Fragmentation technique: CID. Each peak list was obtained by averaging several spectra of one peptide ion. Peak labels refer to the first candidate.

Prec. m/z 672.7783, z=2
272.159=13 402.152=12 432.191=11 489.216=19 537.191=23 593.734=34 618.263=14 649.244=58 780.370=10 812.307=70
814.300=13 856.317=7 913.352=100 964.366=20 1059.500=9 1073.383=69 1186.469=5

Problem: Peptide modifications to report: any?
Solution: Yes. Modification list: carbamidomethylation on C4, carbamidomethylation on C7 and carbamidomethylation on C9.

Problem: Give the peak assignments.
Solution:
| m/z | ion |
|---|---|
| 272.16 | b3+ |
| 432.19 | b4+ |
| 489.22 | y4+ |
| 537.19 | y8++ |
| 593.73 | y9++ |
| 649.24 | y5+ |
| 812.31 | y6+ |
| 856.32 | b7+ |
| 913.35 | b8+ |
| 1073.38 | b9+ |
| 1186.47 | y9+ |

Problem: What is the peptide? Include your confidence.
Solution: SALC[Carbamidomethyl]TYC[Carbamidomethyl]GC[Carbamidomethyl]PR
ID confidence: secure, 99%

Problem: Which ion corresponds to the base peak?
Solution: The annotation at m/z 913.352 is b8+, which stands for the first 8 residues (SALCTYCG), charge 1+.

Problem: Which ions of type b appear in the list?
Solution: b3, b4, b7, b8 and b9.

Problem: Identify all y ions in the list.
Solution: y4, y5, y6, y8 and y9.